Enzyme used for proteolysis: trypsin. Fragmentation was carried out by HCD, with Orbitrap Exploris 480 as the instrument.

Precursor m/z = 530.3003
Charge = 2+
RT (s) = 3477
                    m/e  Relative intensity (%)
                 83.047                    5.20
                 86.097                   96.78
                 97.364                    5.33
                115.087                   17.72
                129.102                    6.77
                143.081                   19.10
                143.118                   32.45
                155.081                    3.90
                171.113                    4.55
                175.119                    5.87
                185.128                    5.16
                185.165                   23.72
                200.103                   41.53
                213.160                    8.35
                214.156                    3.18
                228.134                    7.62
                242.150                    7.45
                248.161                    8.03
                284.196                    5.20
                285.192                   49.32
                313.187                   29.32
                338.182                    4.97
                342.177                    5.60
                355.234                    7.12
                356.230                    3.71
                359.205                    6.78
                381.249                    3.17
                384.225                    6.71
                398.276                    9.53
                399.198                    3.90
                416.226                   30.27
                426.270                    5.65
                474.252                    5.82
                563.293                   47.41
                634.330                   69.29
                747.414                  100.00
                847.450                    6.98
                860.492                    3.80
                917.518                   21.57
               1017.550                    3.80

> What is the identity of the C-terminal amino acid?
Arginine, written R.

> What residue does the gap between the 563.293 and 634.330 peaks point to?
A difference of 71.037 is observed; it matches alanine (A), residue mass 71.037.

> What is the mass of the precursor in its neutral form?
1058.586 Da. Working: subtract the proton mass 1.00728 from the m/z, then multiply by 2.

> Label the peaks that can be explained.
175.119 → y1 +R
359.205 → y3 +PS
416.226 → y4 +G
563.293 → y5 +F
634.330 → y6 +A
747.414 → y7 +L
860.492 → y8 +I
917.518 → y9 +G
143.081 → b2 +AA
200.103 → b3 +G
313.187 → b4 +I
426.270 → b5 +L
342.177 → y3-NH3
399.198 → y4-NH3
115.087 → a2
285.192 → a4
398.276 → a5
143.118 → internal-GI-CO
155.081 → internal-GP
171.113 → internal-GI
185.128 → internal-LA
242.150 → internal-AGI
284.196 → internal-GIL
355.234 → internal-AGIL
86.097 → imm(L/I)

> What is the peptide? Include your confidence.
1) AAGILAFGPSR: 99%

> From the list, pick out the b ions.
b2, b3, b4 and b5.

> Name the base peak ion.
The ion observed at m/z 747.414 is y7. It represents the last 7 residues (LAFGPSR), charge 1+.

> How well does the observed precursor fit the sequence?
The deviation from the calculated m/z of 530.3009 is -1.2 ppm.